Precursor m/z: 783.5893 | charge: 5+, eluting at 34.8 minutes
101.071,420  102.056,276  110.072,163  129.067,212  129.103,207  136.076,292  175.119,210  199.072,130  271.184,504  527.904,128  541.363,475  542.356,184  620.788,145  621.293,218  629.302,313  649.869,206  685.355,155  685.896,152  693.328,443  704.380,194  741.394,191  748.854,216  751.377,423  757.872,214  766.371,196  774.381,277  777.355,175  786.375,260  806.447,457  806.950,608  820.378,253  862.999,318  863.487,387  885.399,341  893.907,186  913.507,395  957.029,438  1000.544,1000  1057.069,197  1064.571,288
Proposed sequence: QLQAQHHPDMAQQGSEQSSTLNQAYHTLKDPLRR [high, 90%]
Mods: none
Molecular formula: C164H261N55O55S
Precursor error: +1.6 ppm
Bonds covered: 11 of 33
Species: Saccharomyces cerevisiae
Identified fragments:
a1: 101.071
Imm-E: 102.056
Imm-H: 110.072
Imm-Y: 136.076
y1: 175.119
y4^2: 271.184
y4: 541.363
b11-NH3^2: 620.788
b11-NH3^2+i: 621.293
b11^2: 629.302
y10^2: 649.869
b12^2: 693.328
b13-NH3^2: 748.854
b14-NH3^2: 777.355
y13^2: 806.447
y13^2+i: 806.950
b15-H2O^2: 820.378
y14^2: 862.999
b16-NH3^2: 885.399
b16^2: 893.907
y15^2: 913.507
y16^2: 957.029
y17^2: 1000.544
y18^2: 1064.571

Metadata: The sample was obtained from Saccharomyces cerevisiae. The sample: material: mitochondria; genotype: fmp40 deletion; method: Orbitrap Exploris 480, DDA positive mode. Cleavage enzyme: trypsin. The fragments were produced by HCD.